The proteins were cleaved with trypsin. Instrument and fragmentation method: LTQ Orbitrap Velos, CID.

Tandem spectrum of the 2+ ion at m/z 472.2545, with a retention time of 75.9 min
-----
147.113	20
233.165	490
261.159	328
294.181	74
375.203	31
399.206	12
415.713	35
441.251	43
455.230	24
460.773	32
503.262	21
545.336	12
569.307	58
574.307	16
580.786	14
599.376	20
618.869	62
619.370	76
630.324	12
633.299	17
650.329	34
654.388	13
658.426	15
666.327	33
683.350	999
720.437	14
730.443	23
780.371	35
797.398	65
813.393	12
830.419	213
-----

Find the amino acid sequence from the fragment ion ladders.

Precursor neutral mass is 942.494 Da (m/z 472.2545, charge state 2+).

With water plus a proton (19.018) as the starting point, the y ladder from the C-terminus reads:
y1 147.113: +128.095 = K
y2 294.181: +147.068 = F
y3 441.251: +147.070 = F
y4 569.307: +128.056 = Q
y5 683.350: +114.043 = N
y6 830.419: +147.069 = F
MH+ minus the last y ion: 113.08 = L/I

The b-ion series, read from the N-terminus, with a start of 1.007 (one proton):
b2 261.159: +260.152 = tentatively F + L/I, order unknown
b3 375.203: +114.044 = N
b4 503.262: +128.059 = Q
b5 650.329: +147.067 = F
b6 797.398: +147.069 = F
Going from the last b ion to the whole peptide (MH+ minus water): 128.09 = K

Match: IFNQFFK, calculated mass 942.496 Da. Telling L from I takes more than these masses.

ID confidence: 0.99
Labelled peaks: 147.113 y1; 294.181 y2; 441.251 y3; 569.307 y4; 683.350 y5; 830.419 y6; 415.713 y6²⁺; 261.159 b2; 375.203 b3; 503.262 b4; 650.329 b5; 797.398 b6; 666.327 y5-NH3; 813.393 y6-NH3; 633.299 b5-NH3; 780.371 b6-NH3; 233.165 a2